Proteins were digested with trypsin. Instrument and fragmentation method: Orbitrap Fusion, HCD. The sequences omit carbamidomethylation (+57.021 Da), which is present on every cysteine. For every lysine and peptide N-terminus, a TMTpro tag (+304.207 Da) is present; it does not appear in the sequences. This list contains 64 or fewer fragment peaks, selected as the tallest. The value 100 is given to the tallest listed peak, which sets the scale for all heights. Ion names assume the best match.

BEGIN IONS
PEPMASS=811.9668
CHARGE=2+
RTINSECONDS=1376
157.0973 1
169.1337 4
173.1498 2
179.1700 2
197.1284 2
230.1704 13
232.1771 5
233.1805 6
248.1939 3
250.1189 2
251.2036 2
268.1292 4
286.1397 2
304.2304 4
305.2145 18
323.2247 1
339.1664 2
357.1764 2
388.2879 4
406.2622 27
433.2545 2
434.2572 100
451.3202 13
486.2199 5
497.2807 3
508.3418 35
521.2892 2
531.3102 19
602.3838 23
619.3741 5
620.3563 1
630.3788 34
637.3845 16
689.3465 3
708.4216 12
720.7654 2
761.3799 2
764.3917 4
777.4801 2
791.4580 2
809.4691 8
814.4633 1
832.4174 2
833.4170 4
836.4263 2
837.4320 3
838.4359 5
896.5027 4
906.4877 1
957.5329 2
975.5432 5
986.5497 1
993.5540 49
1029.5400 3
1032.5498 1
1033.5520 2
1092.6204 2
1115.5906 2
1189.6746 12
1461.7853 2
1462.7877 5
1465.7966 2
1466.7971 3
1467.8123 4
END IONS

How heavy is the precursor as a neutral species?
The calculation (m/z − 1.00728) × 2 returns 1621.919 Da.

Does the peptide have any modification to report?
No, none.

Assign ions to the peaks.
169.1337 = internal PV-CO; 197.1284 = internal PV; 268.1292 = internal PST-H2O; 286.1397 = internal PST; 305.2145 = tag ion; 357.1764 = internal PSTA; 406.2622 = a1; 434.2572 = b1; 451.3202 = y1; 486.2199 = internal PSTAE; 497.2807 = y7(2+); 508.3418 = y2; 531.3102 = b2; 602.3838 = a3; 619.3741 = y3-H2O; 620.3563 = y3-NH3; 630.3788 = b3; 637.3845 = y3; 708.4216 = y4; 791.4580 = y5-H2O; 809.4691 = y5; 814.4633 = b5; 896.5027 = y6; 975.5432 = y7-H2O; 986.5497 = b7; 993.5540 = y7; 1092.6204 = y8; 1115.5906 = b8; 1189.6746 = y9

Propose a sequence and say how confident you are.
EPVPSTAEGK 99%